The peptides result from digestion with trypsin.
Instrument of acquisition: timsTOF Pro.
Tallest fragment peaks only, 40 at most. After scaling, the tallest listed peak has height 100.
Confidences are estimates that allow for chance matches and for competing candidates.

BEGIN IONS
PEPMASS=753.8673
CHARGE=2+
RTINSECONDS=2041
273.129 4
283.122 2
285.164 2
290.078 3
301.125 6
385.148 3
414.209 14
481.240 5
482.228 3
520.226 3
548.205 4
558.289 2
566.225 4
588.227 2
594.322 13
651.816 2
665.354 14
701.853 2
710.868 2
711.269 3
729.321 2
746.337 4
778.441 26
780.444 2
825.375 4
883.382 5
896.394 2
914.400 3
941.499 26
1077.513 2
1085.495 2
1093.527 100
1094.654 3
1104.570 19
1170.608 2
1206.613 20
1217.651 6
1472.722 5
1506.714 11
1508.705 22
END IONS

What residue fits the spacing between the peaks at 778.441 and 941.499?
Subtraction gives 163.058, which matches the residue mass of tyrosine (Y) (163.063).

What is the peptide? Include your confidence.
EC[+57.0215]LYYLALGNYK, probability 99%

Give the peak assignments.
481.240 (y4), 594.322 (y5), 665.354 (y6), 778.441 (y7), 941.499 (y8), 1104.570 (y9), 1217.651 (y10), 290.078 (b2), 566.225 (b4), 385.148 (b3-H2O), 548.205 (b4-H2O), 711.269 (b5-H2O), 1506.714 (prec)

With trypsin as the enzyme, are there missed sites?
None present.

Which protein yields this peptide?
Mitochondrial fission 1 protein (PDIGIT_LOCUS7173, A0A9W4UEA2), residues 75 to 86.

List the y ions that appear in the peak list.
y4, y5, y6, y7, y8, y9 and y10.